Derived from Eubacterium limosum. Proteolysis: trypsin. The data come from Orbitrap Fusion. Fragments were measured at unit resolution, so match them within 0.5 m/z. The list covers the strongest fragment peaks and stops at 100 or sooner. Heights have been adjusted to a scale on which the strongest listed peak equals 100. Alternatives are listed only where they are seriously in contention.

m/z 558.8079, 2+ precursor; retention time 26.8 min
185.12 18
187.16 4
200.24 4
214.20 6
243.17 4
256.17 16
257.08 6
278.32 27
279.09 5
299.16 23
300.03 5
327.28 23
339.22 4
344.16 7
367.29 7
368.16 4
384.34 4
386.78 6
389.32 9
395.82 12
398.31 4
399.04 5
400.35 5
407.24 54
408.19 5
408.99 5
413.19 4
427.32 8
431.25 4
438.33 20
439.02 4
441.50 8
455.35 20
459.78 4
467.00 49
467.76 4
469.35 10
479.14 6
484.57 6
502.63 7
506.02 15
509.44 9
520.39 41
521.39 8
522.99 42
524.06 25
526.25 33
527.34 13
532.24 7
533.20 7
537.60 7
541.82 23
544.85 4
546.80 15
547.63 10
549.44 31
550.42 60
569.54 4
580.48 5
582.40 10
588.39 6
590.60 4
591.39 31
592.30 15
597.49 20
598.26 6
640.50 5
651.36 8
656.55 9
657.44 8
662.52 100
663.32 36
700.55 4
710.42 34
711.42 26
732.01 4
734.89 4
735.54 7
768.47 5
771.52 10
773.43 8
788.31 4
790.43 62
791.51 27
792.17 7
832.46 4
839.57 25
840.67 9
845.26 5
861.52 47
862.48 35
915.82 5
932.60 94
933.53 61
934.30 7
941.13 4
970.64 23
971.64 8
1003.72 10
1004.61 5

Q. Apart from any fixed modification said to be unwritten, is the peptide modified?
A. None to report.

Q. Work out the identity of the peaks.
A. y2 +MK = 278.32 | y3 +E = 407.24 | y4 +L = 520.39 | y5 +A = 591.39 | y6 +A = 662.52 | y7 +Q = 790.43 | y7(2+) = 395.82 | y8 +A = 861.52 | y9 +A = 932.60 | y9(2+) = 467.00 | y10 +A = 1003.72 | b2 +LA = 185.12 | b3 +A = 256.17 | b4 +A = 327.28 | b5 +Q = 455.35 | b6 +A = 526.25 | b7 +A = 597.49 | b8 +L = 710.42 | b9 +E = 839.57 | b10 +M = 970.64 | y3-H2O = 389.32 | y7-NH3 = 773.43 | b5-NH3 = 438.33 | b6-NH3 = 509.44 | b7-NH3 = 580.48 | a5 = 427.32 | y3 isotope = 408.19 | y4 isotope = 521.39 | b6 isotope = 527.34 | y5 isotope = 592.30 | y6 isotope = 663.32 | y7 isotope = 791.51 | b9 isotope = 840.67 | y9 isotope = 933.53 | b10 isotope = 971.64 | y10 isotope = 1004.61

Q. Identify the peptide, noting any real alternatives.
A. LAAAQAALEMK 99%

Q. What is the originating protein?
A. Pyruvate, phosphate dikinase (ppdK, A0ABT5UJH0), residues 863 to 873 (other genes whose proteins hold it: 1).

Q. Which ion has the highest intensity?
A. The peak at m/z 662.52 comes from y6, that is, the last 6 residues (AALEMK), charge 1+.